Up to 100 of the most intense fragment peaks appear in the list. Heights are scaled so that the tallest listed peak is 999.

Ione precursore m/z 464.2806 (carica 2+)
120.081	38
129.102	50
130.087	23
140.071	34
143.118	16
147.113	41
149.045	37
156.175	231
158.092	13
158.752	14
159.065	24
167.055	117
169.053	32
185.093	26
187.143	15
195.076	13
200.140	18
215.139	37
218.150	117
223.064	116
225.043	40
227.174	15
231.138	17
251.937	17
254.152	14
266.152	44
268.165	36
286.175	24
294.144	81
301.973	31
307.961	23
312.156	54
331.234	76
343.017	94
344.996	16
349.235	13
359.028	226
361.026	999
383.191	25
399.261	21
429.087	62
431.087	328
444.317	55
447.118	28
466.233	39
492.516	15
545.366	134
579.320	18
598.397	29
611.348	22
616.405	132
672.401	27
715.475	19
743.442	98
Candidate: [-17.0265]-QTVATLIAK
Match confidence: confident
Mods: cyclisation to pyroglutamate on the N-terminus; Chemical formula: C42H74N10O13; Theoretical neutral mass: 926.5437 Da; Share of listed intensity explained: 27%; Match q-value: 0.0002; Residues the ladder does not order: Q1-T2
What each peak is: 545.37 -> y_5+, 616.41 -> y_6+, 218.15 -> y_2+, 294.14 -> b_3-H2O+, 331.23 -> y_3+, 444.32 -> y_4+, 312.16 -> b_3+, 129.10 -> y_1-H2O+, 147.11 -> y_1+, 466.23 -> b_5-H2O+, 268.17 -> ATL-H2O internal, 598.40 -> y_6-H2O+, 185.09 -> a_2+, 383.19 -> b_4+, 286.18 -> ATL internal, 130.09 -> y_1-NH3+, 399.26 -> ATLI internal, 715.48 -> y_7+, 579.32 -> b_6-H2O+, 200.14 -> y_2-H2O+, 349.24 -> y_7-H2O++, 195.08 -> b_2-H2O+

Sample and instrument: The proteins underwent trypsin digestion. Spectra from Q Exactive, fragmentation method HCD.